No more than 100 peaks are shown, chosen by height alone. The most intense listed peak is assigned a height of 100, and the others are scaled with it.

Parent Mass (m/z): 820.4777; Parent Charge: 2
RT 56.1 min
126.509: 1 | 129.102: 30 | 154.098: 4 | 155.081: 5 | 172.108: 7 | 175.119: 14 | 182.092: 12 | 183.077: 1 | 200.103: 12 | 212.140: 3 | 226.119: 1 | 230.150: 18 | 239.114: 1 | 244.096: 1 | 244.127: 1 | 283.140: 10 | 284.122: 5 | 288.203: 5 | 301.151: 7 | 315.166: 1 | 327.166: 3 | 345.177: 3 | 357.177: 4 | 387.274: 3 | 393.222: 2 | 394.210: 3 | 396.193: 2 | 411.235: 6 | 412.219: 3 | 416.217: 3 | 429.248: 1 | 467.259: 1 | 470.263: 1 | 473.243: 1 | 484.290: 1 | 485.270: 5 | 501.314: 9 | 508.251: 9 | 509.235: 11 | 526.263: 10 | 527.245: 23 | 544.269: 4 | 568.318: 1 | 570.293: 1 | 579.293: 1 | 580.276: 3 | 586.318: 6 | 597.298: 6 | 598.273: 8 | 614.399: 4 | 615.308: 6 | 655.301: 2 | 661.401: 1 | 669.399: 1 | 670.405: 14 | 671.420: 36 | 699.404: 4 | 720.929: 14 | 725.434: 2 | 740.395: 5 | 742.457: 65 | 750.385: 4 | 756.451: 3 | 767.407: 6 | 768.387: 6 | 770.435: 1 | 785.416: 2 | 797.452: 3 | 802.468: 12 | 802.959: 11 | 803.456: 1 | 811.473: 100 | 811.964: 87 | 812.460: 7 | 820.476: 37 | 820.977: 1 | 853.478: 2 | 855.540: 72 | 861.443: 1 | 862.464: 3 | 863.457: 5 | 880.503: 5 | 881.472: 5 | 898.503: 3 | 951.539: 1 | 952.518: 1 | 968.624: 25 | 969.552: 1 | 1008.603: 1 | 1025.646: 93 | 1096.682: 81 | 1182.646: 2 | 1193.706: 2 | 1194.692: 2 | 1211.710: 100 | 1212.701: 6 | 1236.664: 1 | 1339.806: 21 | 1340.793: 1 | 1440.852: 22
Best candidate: QATKDAGLIAGLNVLR
Estimated probability: 99%
Mods: none
Elemental formula: C71H126N22O22
Theoretical neutral mass: 1638.9417 Da
Error: -0.5 ppm
Share of listed intensity explained: 86%
Bonds covered: 15 of 15
Protein: Heat shock protein 70 (SMACR_08900, A0A8S8ZGZ7)
Location: 154-169
Species: Sordaria macrospora
Peak assignments:
ion	m/z
a2	172.108
y1	175.119
b2-H2O	182.092
b2-NH3	183.077
b2	200.103
internal-TK-H2O	212.140
internal-TK	230.150
internal-KD	244.127
b3-H2O	283.140
b3-NH3	284.122
y2	288.203
b3	301.151
internal-KDA	315.166
internal-TKD-H2O	327.166
internal-TKD	345.177
internal-DAGL	357.177
y3	387.274
b4-H2O	411.235
b4-NH3	412.219
internal-ATKD	416.217
b4	429.248
y4-NH3	484.290
b10(2+)	485.270
y4	501.314
b5-H2O	526.263
b5-NH3	527.245
b5	544.269
b6-H2O	597.298
y5	614.399
b6	615.308
b7-NH3	655.301
y13-H2O(2+)	661.401
y13(2+)	670.405
y6	671.420
y14(2+)	720.929
y7-NH3	725.434
y7	742.457
y15(2+)	756.451
b8-H2O	767.407
b8-NH3	768.387
b8	785.416
parent-H2O(2+)	811.473
parent-NH3(2+)	811.964
parent-NH3(2+) iso1	812.460
parent(2+)	820.476
parent(2+) iso1	820.977
y8	855.540
b9-NH3	881.472
b9	898.503
b10-NH3	952.518
y9	968.624
y10	1025.646
y11	1096.682
y12-H2O	1193.706
y12-NH3	1194.692
y12	1211.710
b13-NH3	1236.664
y13	1339.806
y14	1440.852

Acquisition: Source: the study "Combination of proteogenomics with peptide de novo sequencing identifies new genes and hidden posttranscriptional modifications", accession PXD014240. Taxon: Sordaria macrospora. Conditions of this sample: strain: R19027 (wild type); genotype: wild type; genome: PRJNA391581; material: mycelium; time: 7 days; medium: BMM liquid medium; method: trypsin digestion, pH 8. Digested with trypsin.